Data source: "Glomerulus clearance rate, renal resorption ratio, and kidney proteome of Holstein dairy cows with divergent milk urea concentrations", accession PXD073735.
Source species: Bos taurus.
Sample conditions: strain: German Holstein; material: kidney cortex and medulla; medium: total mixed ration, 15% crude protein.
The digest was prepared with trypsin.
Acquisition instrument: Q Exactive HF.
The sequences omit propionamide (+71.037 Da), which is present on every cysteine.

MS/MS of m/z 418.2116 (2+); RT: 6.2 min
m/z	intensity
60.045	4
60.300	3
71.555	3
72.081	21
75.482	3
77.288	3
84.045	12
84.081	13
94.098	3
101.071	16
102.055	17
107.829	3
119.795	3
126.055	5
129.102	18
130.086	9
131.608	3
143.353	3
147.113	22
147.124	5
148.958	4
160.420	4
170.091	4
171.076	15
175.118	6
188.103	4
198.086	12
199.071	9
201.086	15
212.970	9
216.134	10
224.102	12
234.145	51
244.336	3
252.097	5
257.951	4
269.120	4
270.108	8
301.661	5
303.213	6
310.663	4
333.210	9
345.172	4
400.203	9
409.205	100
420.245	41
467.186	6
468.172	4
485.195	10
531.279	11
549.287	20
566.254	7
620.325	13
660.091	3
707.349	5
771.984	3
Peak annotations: 147.11 y1, 234.15 y2, 333.21 y3, 420.25 y4, 549.29 y5, 620.33 y6, 310.66 y6²⁺, 707.35 y7, 129.10 y1-H2O, 130.09 y1-NH3, 216.13 y2-H2O, 531.28 y5-H2O, 301.66 y6-H2O²⁺, 345.17 y7-H2O²⁺, 198.09 b2-H2O, 199.07 b2-NH3, 269.12 b3-H2O, 270.11 b3-NH3, 485.20 b5-H2O, 101.07 a1, 188.10 a2, 409.21 precursor-H2O²⁺, 201.09 internal AE, 60.05 S immonium, 72.08 V immonium, 84.05 E-H2O immonium, 84.08 K-NH3 immonium, 102.06 E immonium
Best candidate: QSAESVSK (confidence 99%)
Mods: none | Formula: C33H58N10O15 | Calculated monoisotopic mass: 834.4083 Da | Mass error: +0.4 ppm | Share of listed intensity explained: 77% | Bonds covered: 7 of 7 | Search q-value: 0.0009